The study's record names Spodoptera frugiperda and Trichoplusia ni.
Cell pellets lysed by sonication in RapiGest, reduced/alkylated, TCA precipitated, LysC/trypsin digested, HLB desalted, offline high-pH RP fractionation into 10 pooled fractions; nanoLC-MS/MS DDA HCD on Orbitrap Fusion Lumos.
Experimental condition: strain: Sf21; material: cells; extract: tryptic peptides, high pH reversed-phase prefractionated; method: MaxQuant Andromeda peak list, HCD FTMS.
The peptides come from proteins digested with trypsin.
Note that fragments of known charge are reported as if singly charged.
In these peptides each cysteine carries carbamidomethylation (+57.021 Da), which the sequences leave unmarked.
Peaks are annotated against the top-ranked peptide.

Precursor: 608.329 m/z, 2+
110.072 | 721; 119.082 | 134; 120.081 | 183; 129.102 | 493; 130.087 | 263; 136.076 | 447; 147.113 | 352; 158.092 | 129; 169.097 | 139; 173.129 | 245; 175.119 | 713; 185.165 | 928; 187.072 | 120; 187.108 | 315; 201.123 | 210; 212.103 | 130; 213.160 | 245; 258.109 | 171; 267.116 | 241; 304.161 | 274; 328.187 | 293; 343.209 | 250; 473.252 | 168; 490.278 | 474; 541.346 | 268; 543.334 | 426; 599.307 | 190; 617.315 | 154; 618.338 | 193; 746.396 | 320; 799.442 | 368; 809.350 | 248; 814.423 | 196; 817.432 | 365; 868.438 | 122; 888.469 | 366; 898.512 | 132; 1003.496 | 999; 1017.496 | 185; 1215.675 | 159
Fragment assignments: y1+ at 175.12; y4+ at 490.28; y5+ at 618.34; y6+ at 746.40; y7+ at 817.43; y8+ at 888.47; y9+ at 1003.50; b2+ at 213.16; b3+ at 328.19; y1-NH3+ at 158.09; y4-NH3+ at 473.25; a2+ at 185.17; PA internal at 169.10; DA internal at 187.07; DAA internal at 258.11; Imm-F at 120.08
Call: LVDAAQQPAFR (very high, 99%)
Modified residues: none | Bond coverage: 7 of 10 | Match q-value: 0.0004 | Measured neutral mass: 1214.643 Da | Order not fixed by the main ion series: L1-V2, P8-F10